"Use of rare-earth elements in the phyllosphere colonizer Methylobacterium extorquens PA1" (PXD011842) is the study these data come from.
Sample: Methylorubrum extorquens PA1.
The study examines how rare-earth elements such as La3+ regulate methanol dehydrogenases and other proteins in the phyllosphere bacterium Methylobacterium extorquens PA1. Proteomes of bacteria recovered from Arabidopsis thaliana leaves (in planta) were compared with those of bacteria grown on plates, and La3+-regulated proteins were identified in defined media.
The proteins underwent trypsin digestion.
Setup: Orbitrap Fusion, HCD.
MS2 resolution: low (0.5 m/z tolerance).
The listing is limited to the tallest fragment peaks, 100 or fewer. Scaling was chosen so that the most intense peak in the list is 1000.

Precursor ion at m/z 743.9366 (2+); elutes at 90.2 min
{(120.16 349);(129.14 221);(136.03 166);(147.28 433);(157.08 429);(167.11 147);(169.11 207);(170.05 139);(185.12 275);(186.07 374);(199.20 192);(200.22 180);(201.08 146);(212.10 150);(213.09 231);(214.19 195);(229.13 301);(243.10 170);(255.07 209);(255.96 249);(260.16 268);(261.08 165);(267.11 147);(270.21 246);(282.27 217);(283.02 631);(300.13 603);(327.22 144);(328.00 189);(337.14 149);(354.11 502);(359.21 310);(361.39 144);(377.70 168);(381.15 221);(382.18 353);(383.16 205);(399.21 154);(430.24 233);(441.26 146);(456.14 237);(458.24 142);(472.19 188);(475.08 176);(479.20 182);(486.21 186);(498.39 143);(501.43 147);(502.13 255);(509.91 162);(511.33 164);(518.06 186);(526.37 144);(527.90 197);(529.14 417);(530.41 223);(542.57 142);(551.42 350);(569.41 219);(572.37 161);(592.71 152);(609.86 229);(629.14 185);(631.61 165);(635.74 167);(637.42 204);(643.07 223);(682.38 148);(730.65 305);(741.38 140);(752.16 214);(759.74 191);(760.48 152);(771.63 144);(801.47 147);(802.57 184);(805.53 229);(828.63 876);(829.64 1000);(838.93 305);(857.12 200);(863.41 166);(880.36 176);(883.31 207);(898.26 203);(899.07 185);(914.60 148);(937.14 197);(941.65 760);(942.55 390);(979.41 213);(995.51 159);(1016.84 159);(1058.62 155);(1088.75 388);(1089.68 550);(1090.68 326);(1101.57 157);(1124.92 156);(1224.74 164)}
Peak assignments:
  147.28 y1
  260.16 y2
  359.21 y3
  472.19 y4
  771.63 y7
  828.63 y8
  941.65 y9
  1088.75 y10
  186.07 b2
  243.10 b3
  300.13 b4
  399.21 b5
  829.64 b9
  129.14 y1-H2O
  511.33 y5-H2O
  169.11 b2-NH3
  282.27 b4-H2O
  283.02 b4-NH3
  381.15 b5-H2O
  382.18 b5-NH3
  529.14 y5 or b6-NH3
  120.16 Imm-F
  942.55 y9 iso1
Ranked matches:
- ANGGVFLGLEGIVIK (very strong)
Modified residues: none
Chemical formula: C69H115N17O19
Precursor mass error: +2.1 ppm
Explained intensity: 36%
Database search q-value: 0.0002
From protein: Phosphate acyltransferase (plsX, A0AAX3WL12)
Species: Methylorubrum extorquens
Neutral mass: 1485.859 Da
Order not fixed by the main ion series: A1-N2, E10-G11